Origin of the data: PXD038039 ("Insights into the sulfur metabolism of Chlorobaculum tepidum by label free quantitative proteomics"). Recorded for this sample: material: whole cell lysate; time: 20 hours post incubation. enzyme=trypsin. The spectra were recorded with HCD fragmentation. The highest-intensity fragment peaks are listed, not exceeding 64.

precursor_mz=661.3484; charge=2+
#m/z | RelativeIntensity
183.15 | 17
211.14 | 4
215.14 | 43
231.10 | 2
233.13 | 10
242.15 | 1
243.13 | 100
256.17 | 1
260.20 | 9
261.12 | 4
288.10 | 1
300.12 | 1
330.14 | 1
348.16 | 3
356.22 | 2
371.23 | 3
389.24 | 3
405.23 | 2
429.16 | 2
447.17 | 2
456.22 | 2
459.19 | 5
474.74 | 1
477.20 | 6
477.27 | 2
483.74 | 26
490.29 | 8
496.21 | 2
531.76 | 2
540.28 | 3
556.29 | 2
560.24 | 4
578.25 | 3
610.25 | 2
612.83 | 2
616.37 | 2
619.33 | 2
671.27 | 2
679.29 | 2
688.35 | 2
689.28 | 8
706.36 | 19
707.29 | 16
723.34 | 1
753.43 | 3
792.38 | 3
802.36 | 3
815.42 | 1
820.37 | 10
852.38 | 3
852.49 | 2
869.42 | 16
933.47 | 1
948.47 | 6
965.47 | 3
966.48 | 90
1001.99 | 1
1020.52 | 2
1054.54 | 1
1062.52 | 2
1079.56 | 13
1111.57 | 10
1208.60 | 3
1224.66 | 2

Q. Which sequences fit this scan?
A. IEIPYSETEIK
Probability: 99%

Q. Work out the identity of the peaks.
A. 183.15 is int. IP-CO; 211.14 is int. IP; 215.14 is a2; 231.10 is int. ET; 233.13 is int. PY-CO; 243.13 is b2; 260.20 is y2; 261.12 is int. PY; 330.14 is int. PYS-H2O; 348.16 is int. PYS; 356.22 is b3; 371.23 is y3-H2O; 389.24 is y3; 447.17 is int. SETE; 474.74 is y8-H2O++; 477.20 is int. PYSE; 483.74 is y8++; 490.29 is y4; 540.28 is y9++; 578.25 is int. PYSET; 619.33 is y5; 688.35 is y6-H2O; 706.36 is y6; 707.29 is int. PYSETE; 869.42 is y7; 948.47 is y8-H2O; 966.48 is y8; 1079.56 is y9; 1208.60 is y10

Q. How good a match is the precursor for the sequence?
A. Theoretical m/z = 661.3479, thus error = +0.7 ppm.

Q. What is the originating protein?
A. Branched-chain-amino-acid aminotransferase (ilvE, Q8KC21), residues 68 to 78.

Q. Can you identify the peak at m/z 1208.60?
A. The identity of the m/z 1208.60 peak is y10: the last 10 residues (EIPYSETEIK), charge 1+.

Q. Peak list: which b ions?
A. b2 and b3.